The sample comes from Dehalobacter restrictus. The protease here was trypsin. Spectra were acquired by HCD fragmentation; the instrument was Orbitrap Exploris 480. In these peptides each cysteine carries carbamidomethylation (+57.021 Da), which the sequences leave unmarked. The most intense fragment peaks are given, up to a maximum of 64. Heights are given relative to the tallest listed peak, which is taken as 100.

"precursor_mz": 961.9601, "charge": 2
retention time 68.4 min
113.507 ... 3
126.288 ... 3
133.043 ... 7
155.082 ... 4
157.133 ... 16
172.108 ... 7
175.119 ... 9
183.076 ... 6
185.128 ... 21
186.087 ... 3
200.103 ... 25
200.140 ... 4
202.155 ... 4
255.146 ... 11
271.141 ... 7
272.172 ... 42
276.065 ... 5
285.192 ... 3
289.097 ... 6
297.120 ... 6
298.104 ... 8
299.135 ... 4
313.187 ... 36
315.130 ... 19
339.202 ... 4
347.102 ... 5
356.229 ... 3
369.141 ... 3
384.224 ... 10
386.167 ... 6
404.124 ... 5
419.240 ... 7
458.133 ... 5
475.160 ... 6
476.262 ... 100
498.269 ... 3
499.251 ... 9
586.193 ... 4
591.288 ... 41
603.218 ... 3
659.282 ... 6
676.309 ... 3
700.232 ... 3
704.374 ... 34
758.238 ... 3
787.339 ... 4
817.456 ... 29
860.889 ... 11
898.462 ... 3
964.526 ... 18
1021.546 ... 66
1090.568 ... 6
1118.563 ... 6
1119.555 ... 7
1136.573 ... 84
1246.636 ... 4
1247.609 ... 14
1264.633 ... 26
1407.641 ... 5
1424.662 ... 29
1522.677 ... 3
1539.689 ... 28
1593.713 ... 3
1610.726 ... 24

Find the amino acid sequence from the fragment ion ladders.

The precursor ion (m/z 961.9601, charge 2+) has a neutral mass of 1921.906 Da.

y series (read from the C-terminus; start 19.018, water plus a proton):
y1 175.119: +156.101 = R
y2 272.172: +97.053 = P
y3 419.240: +147.068 = F
y4 476.262: +57.022 = G
y5 591.288: +115.026 = D
y6 704.374: +113.086 = L/I
y7 817.456: +113.082 = L/I
y8 964.526: +147.070 = F
y9 1021.546: +57.020 = G
y10 1136.573: +115.027 = a gap consistent with D
y11 1264.633: +128.060 = Q
y12 1424.662: +160.029 = C(+57.02)
y13 1539.689: +115.027 = D
y14 1610.726: +71.037 = A
Mass difference, last y ion to MH+: 312.19 = a gap consistent with R + R

b-ion ladder, read starting at the N-terminus, from a single proton (1.007):
b2 185.128: +184.121 = tentatively A + L/I, order unknown
b3 313.187: +128.059 = Q
b4 384.224: +71.037 = A
b5 499.251: +115.027 = D
b6 659.282: +160.031 = C(+57.02)
b7 787.339: +128.057 = Q

What the steps support is [184.121 Da]QADCQ[115.027 Da]GFLLDGFPR; they leave the rest open. Mass does not tell L from I, so L stands for either.

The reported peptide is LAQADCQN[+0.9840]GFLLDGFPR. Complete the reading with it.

The gap of 184.121 is LA, calculated 184.121.
The gap of 115.027 is N[+0.9840], calculated 115.027.
Total: 1921.899 Da calculated, 1921.906 Da from the precursor.

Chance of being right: 99%
Peak annotations: {"133.04": "imm(C(cam))", "157.13": "a2", "172.11": "int. AQ-CO", "175.12": "y1", "185.13": "b2", "200.10": "int. AQ", "255.15": "y2-NH3", "271.14": "int. AQA", "272.17": "y2", "276.07": "int. DC", "285.19": "a3", "289.10": "int. CQ", "313.19": "b3", "315.13": "int. QAD", "347.10": "int. ADC", "356.23": "a4", "384.22": "b4", "386.17": "int. AQAD", "404.12": "int. DCQ", "419.24": "y3", "475.16": "int. QADC", "476.26": "y4", "499.25": "b5", "591.29": "y5", "659.28": "b6", "704.37": "y6", "787.34": "b7", "817.46": "y7", "860.89": "y15-H2O++", "964.53": "y8", "1021.55": "y9", "1118.56": "y10-H2O", "1119.56": "y10-NH3", "1136.57": "y10", "1247.61": "y11-NH3", "1264.63": "y11", "1407.64": "y12-NH3", "1424.66": "y12", "1539.69": "y13", "1593.71": "y14-NH3", "1610.73": "y14"}